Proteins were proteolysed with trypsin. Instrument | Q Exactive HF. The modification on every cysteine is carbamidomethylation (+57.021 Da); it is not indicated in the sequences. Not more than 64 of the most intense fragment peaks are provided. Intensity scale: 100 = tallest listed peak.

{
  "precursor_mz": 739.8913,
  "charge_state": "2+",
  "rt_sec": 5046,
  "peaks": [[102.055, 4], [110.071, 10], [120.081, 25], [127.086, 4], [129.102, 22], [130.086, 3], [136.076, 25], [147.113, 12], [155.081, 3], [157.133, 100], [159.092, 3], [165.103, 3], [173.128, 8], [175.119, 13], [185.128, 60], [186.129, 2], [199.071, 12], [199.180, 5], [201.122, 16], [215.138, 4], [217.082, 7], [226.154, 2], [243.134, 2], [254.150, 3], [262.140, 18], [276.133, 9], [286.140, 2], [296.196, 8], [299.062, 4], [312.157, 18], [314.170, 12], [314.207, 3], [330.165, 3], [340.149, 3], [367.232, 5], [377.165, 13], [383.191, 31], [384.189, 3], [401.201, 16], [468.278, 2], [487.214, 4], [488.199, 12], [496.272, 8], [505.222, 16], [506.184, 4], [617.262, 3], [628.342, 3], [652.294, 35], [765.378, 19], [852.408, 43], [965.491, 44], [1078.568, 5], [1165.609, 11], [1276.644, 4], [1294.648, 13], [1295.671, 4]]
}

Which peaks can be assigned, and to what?
| m/z | ion |
|---|---|
| 147.11 | y1 +K |
| 262.14 | y2 +D |
| 377.17 | y3 +D |
| 505.22 | y4 +Q |
| 652.29 | y5 +F |
| 765.38 | y6 +L |
| 383.19 | y6++ |
| 852.41 | y7 +S |
| 965.49 | y8 +L |
| 1078.57 | y9 +I |
| 1165.61 | y10 +S |
| 1294.65 | y11 +E |
| 185.13 | b2 +AI |
| 314.17 | b3 +E |
| 401.20 | b4 +S |
| 129.10 | y1-H2O |
| 130.09 | y1-NH3 |
| 487.21 | y4-H2O |
| 488.20 | y4-NH3 |
| 1276.64 | y11-H2O |
| 496.27 | b5-H2O |
| 157.13 | a2 |
| 173.13 | int SI-CO |
| 199.07 | int ES-H2O |
| 201.12 | int SI |
| 215.14 | int IE-CO |
| 217.08 | int ES |
| 243.13 | int IE |
| 276.13 | int FQ |
| 296.20 | int SIL-H2O |
| 312.16 | int IES-H2O |
| 314.21 | int SIL |
| 330.17 | int IES |
| 506.18 | int FQDD |
| 102.06 | imm(E) |
| 120.08 | imm(F) |
| 186.13 | b2 isotope |

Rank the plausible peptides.
- AIESILSLFQDDK: 99%

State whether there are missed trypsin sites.
No.

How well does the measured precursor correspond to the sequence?
Computed m/z 739.8905, giving +1.1 ppm error.

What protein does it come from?
Uncharacterized protein (DPMN_123141, A0A9D4JV35), residues 43 to 55.